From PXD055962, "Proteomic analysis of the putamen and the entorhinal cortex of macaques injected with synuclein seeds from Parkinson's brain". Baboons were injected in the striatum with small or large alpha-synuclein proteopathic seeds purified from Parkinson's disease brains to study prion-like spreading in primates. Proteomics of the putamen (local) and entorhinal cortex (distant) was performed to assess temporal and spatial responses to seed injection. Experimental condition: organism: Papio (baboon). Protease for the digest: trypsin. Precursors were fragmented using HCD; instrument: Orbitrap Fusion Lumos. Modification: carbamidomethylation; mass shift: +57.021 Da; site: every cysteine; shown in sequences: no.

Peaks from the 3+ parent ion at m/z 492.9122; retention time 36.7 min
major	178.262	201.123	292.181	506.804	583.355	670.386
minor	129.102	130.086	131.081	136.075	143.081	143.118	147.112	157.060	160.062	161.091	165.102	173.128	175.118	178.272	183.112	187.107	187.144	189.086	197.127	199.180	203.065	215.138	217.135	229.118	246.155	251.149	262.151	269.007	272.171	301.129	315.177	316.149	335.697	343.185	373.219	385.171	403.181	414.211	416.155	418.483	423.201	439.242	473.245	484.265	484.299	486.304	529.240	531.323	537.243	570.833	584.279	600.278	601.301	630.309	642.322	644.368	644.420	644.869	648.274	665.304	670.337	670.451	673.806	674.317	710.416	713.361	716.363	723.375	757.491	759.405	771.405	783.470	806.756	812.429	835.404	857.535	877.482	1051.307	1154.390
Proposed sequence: LDYHIAVQNM[+15.9949]TR - firm
PTMs: oxidation on M10; Calculated mass: 1475.7191 Da; Intensity explained: 19%; Cleavages seen: 8 of 11; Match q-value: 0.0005; From protein: ATP synthase subunit b (ATP5PB, A0A096N2L0); Position in protein: 197-208; Neutral mass: 1475.715 Da
Peak annotations:
immonium Y: 136.075
y1: 175.118
a2: 201.123
b2: 229.118
y3: 423.201
y4-CH4SO: 473.245
b4: 529.240
y4: 537.243
y5-CH4SO: 601.301
b5: 642.322
y5-NH3: 648.274
y5: 665.304
y11-NH3 2+: 673.806
b6: 713.361
y7-CH4SO: 771.405
b7: 812.429
y7: 835.404
Apparently also in the isolation window: SDISPLTPR (2+, m/z 493.27): b2 203.065, y2 272.171, b3 316.149, y3 373.219, b4 403.181, y4 486.304, y5 583.355, y6 670.386, y7 783.470